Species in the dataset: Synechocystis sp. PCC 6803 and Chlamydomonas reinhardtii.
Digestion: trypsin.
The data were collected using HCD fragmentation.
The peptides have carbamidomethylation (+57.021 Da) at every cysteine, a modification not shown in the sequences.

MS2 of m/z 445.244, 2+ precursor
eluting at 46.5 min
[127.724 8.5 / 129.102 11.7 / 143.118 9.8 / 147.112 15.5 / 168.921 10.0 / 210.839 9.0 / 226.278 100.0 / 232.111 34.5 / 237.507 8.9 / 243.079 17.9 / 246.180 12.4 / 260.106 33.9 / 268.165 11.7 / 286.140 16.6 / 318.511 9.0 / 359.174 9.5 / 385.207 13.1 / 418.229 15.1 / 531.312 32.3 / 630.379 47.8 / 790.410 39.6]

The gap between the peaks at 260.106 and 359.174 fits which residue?
The gap equals 99.068 and corresponds to valine (V), which has a residue mass of 99.068.

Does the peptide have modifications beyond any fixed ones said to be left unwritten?
Modifications to report: none.

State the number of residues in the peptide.
Number of residues: 8.

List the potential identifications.
VCVLGDVK, probability 0.99

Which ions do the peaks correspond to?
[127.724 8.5 [?] / 129.102 11.7 [y1-H2O] / 143.118 9.8 [?] / 147.112 15.5 [y1] / 168.921 10.0 [?] / 210.839 9.0 [?] / 226.278 100.0 [?] / 232.111 34.5 [a2] / 237.507 8.9 [?] / 243.079 17.9 [?] / 246.180 12.4 [y2] / 260.106 33.9 [b2] / 268.165 11.7 [?] / 286.140 16.6 [LGD internal] / 318.511 9.0 [?] / 359.174 9.5 [b3] / 385.207 13.1 [VLGD internal] / 418.229 15.1 [y4] / 531.312 32.3 [y5] / 630.379 47.8 [y6] / 790.410 39.6 [y7]]

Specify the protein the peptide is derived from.
Ribosomal protein (CHLRE_02g101350v5, A8I4T2, Chlamydomonas reinhardtii), residues 64 to 71.

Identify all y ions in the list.
y1, y2, y4, y5, y6 and y7.